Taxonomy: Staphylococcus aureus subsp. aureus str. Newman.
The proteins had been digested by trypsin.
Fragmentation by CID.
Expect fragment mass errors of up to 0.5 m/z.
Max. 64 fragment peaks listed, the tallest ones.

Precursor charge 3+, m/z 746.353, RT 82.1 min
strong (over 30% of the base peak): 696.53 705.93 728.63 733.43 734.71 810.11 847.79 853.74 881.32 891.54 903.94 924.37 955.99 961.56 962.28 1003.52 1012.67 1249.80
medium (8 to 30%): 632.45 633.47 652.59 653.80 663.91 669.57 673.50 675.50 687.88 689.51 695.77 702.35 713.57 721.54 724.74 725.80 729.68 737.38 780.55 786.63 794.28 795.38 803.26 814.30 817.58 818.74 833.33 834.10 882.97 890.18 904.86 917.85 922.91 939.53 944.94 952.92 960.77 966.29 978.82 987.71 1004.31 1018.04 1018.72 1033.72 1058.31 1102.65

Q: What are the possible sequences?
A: SDIDTTYK(+8)DDNDITSIYNK(+8)
Reliability: firm, 99%

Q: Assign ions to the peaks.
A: y_5+ = 632.45, b_12++ = 696.53, y_12++ = 721.54, y_6+ = 733.43, b_14++ or y_13++ = 803.26, y_14++ = 853.74, y_8+ or y_16++ = 961.56, y_17++ = 1018.04

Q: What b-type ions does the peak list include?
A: b12.

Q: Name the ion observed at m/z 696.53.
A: Ion b_12++ is the peak at m/z 696.53: the first 12 residues (SDIDTTYKDDND), charge 2+.